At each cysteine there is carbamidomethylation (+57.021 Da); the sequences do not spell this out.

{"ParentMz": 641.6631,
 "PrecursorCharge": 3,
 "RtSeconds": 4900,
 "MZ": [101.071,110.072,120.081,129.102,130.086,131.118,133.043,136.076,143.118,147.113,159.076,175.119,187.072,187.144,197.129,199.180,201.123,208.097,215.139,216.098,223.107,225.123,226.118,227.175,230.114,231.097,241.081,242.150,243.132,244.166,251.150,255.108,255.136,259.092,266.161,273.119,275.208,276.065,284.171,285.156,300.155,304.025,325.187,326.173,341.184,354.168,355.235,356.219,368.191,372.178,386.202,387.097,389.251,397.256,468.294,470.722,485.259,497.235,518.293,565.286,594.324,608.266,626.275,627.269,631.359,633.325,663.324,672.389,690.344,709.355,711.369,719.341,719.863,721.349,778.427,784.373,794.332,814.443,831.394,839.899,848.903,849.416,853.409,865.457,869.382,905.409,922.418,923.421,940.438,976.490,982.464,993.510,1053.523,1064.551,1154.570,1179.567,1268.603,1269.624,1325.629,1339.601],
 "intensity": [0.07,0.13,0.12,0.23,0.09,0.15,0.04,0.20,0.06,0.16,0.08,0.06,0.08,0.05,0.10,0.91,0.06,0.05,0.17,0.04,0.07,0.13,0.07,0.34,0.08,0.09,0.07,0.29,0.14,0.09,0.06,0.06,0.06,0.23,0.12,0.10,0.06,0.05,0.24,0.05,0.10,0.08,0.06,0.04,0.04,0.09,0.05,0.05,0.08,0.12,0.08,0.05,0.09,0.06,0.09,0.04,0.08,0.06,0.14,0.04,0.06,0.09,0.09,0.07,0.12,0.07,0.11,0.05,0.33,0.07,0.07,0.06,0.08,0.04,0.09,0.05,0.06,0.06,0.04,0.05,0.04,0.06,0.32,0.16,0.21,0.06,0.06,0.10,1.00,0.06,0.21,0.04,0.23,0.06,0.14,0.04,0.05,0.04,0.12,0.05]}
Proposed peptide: LLEELGNTISYGDENKK - almost certain
Mods: none
Chemical formula: C83H135N21O31
Calculated monoisotopic mass: 1921.9633 Da
Bond coverage: 15 of 16
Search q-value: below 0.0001
Protein match: Uncharacterized protein (HCBAA847_1551, A0AAI8MNJ4)
Residues: 419-435
Neutral mass: 1921.967 Da
Residues the ladder does not order: none
Labelled peaks: {"147.113": "y1 +K", "275.208": "y2 +K", "389.251": "y3 +N", "518.293": "y4 +E", "633.325": "y5 +D", "690.344": "y6 +G", "853.409": "y7 +Y", "940.438": "y8 +S", "470.722": "y8²⁺", "1053.523": "y9 +I", "1154.570": "y10 +T", "1268.603": "y11 +N", "1325.629": "y12 +G", "663.324": "y12²⁺", "719.863": "y13²⁺ +L", "784.373": "y14²⁺ +E", "848.903": "y15²⁺ +E", "227.175": "b2 +LL", "356.219": "b3 +E", "485.259": "b4 +E", "129.102": "y1-H2O", "130.086": "y1-NH3", "922.418": "y8-H2O", "923.421": "y8-NH3", "839.899": "y15-H2O²⁺", "199.180": "a2", "187.144": "internal-TI-CO", "197.129": "internal-TI-H2O", "201.123": "internal-IS", "215.139": "internal-TI", "216.098": "internal-NT", "225.123": "internal-LE-H2O", "231.097": "internal-EE-CO", "241.081": "internal-EE-H2O", "243.132": "internal-LE", "255.108": "internal-GNT-H2O", "259.092": "internal-EE", "273.119": "internal-GNT", "285.156": "internal-LGN", "300.155": "internal-ELG", "354.168": "internal-LEE-H2O", "372.178": "internal-LEE", "386.202": "internal-LGNT", "136.076": "immonium Y"}

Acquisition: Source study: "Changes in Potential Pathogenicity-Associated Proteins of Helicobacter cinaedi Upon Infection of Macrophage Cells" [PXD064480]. Species of origin: Helicobacter cinaedi CCUG 18818 = ATCC BAA-847. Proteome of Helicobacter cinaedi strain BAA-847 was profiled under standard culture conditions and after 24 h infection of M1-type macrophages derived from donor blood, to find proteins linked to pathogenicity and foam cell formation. Conditions of this sample: strain: ATCC BAA-847. The enzyme used for digestion was trypsin. Instrument = Q Exactive HF.